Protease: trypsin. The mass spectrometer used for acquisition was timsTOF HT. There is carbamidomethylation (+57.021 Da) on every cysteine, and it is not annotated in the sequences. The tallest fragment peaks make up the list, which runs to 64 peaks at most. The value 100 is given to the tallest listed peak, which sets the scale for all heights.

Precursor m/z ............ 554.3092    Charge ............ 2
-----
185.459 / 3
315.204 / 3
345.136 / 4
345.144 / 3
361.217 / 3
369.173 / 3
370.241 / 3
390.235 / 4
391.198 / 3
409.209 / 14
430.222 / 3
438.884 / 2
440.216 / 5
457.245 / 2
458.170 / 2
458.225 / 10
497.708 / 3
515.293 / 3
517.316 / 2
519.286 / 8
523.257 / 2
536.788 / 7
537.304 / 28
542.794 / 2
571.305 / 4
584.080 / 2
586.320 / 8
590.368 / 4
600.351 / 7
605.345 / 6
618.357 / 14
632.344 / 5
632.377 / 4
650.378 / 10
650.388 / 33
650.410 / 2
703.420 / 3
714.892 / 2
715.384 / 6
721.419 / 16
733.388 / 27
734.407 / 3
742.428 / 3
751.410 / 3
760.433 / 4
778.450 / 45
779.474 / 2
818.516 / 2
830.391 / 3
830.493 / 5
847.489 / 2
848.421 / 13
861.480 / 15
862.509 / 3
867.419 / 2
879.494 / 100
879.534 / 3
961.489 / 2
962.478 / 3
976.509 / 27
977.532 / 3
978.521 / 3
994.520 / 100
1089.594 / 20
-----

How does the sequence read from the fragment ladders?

The precursor sits at m/z 554.3092 with charge 2+, so the neutral mass is 1106.604 Da.

y ladder, starting at 19.018 for water plus a proton, read from the C-terminus:
y ion 409.209: +390.191 = a stretch that the mass alone does not identify
y ion 537.304: +128.095 = K
y ion 650.388: +113.084 = L/I
y ion 721.419: +71.031 = A
y ion 778.450: +57.031 = G
y ion 879.494: +101.044 = T
y ion 994.520: +115.026 = D
MH+ exceeds the last y ion by 113.09, corresponding to L/I

b-ion series, N-terminus onward, starting at 1.007 (a proton):
b ion 458.225: +457.218 = a stretch that the mass alone does not identify
b ion 571.305: +113.080 = L/I
b ion 961.489: +390.184 = a stretch that the mass alone does not identify
Subtracting water and the last b ion from MH+: 128.11 = K

Across the two ladders, b 961.489 to the complement of y 409.209: 262.08 = a gap that fits D + F, or D + M(+15.99), or M + M (order open)

These steps get as far as LDTGALK(262.08 Da)K, leaving the gaps open. Any L could be I.

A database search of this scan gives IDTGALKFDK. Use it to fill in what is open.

Gap 262.08 -> FD (262.095)
The peptide's calculated mass is 1106.597 Da.

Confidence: 0.99
Fragment assignments: 361.217 -> y6++, 369.173 -> b4-H2O+, 391.198 -> y3-H2O+, 409.209 -> y3+, 440.216 -> b5-H2O+, 458.225 -> b5+, 519.286 -> y4-H2O+, 537.304 -> y4+, 571.305 -> b6+, 632.377 -> y5-H2O+, 650.388 -> y5+, 703.420 -> y6-H2O+, 721.419 -> y6+, 760.433 -> y7-H2O+, 778.450 -> y7+, 861.480 -> y8-H2O+, 879.494 -> y8+, 961.489 -> b9+, 976.509 -> y9-H2O+, 994.520 -> y9+